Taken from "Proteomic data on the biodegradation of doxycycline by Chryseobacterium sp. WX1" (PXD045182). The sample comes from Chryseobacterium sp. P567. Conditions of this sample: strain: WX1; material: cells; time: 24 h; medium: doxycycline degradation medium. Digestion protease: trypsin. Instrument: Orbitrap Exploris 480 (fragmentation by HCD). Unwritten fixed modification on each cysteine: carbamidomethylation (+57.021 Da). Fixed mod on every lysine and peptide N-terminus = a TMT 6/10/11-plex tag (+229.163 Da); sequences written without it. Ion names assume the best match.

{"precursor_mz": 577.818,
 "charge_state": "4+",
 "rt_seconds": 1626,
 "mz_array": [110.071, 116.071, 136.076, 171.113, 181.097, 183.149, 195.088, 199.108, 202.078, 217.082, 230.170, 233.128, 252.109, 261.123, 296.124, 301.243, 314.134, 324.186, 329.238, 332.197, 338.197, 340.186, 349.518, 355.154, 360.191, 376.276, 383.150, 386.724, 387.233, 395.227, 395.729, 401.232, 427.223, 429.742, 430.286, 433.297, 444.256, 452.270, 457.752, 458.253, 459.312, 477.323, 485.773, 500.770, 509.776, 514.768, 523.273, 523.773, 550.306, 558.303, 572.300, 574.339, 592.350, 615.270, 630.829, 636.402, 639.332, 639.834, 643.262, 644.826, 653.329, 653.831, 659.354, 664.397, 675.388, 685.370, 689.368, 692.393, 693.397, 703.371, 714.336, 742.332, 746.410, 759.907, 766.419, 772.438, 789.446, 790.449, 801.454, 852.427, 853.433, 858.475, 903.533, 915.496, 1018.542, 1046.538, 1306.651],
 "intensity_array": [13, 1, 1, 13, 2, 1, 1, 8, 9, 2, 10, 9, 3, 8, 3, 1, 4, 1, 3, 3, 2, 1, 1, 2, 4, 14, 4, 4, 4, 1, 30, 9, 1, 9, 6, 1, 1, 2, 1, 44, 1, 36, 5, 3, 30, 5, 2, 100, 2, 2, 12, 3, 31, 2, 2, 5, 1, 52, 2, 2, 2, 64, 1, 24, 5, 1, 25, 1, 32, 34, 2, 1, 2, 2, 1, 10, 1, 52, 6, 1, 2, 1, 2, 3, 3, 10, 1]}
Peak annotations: y1 +K (376.276); y2 +T (477.323); y3 +D (592.350); y4 +T (693.397); y5 +P (790.449); y5^2+ (395.729); y6 +L (903.533); y6^2+ (452.270); b1 +V (329.238); b2 +T (430.286); b4 +PH (664.397); b5 +H (801.454); b5^2+ (401.232); b6 +G (858.475); b6^2+ (429.742); b7 +G (915.496); b7^2+ (458.253); b8 +M (1046.538); b8^2+ (523.773); b8^3+ (349.518); b9^2+ +P (572.300); b10 +Y (1306.651); b10^2+ (653.831); b11^2+ +V (703.371); b12^2+ +L (759.907); y2-18 (459.312); y3-18 (574.339); y4-18 (675.388); y4-18^2+ (338.197); y5-18 (772.438); y5-18^2+ (386.724); b8-18^2+ (514.768); b10-18^2+ (644.826); a1 (301.243); a4 (636.402); a8 (1018.542); int(TP-28) (171.113); int(TP-18) (181.097); int(HG) (195.088); int(TP) (199.108); int(TD) (217.082); int(PY-28) (233.128); int(HGG) (252.109); int(PY) (261.123); int(PTD-18) (296.124); int(PTD) (314.134); int(PYV) (360.191); int(HGGM) (383.150); immonium H (110.071); immonium Y (136.076); whole tag (230.170)
Assignment: VTPHHGGMPYVLPTDTK
P(correct): 0.99
Mods: only the fixed ones
Backbone bonds with an ion: 15 of 16
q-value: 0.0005
Measured neutral mass: 2307.243 Da
Residues whose order the peaks leave open: P3-H4